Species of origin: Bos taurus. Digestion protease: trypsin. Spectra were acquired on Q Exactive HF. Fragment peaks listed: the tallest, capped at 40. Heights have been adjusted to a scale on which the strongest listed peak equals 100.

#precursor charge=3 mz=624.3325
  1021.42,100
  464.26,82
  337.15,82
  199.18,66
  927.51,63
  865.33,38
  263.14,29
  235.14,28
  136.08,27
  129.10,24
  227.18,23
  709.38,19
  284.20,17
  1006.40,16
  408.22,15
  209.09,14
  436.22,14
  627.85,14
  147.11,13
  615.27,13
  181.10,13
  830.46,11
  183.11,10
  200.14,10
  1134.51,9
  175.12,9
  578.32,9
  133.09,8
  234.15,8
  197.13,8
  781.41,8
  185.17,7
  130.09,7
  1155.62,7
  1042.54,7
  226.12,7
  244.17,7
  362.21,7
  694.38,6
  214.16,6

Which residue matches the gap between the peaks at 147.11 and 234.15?
The distance between the peaks is 87.04, which fits the residue mass of serine (S), 87.03.

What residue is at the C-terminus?
K (lysine).

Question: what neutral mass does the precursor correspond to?
The neutral mass is 1869.976 Da, from (m/z − 1.00728) × 3.

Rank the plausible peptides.
EPQVYVLDPPKEELSK - 0.99

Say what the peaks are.
147.11: y(1), 234.15: y(2), 830.46: y(7), 927.51: y(8), 464.26: y(8) 2+, 1042.54: y(9), 1155.62: y(10), 578.32: y(10) 2+, 627.85: y(11) 2+, 709.38: y(12) 2+, 129.10: y(1)-H2O, 130.09: y(1)-NH3, 209.09: b(2)-H2O, 337.15: b(3)-H2O, 436.22: b(4)-H2O, 226.12: int. PQ, 235.14: int. VY-CO, 263.14: int. VY, 362.21: int. VYV, 694.38: int. PPKEEL, 136.08: imm. Y

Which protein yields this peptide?
Ig-like domain-containing protein (A0AAA9T0J6), residues 190 to 205; the same sequence is also encoded elsewhere (other genes: 1).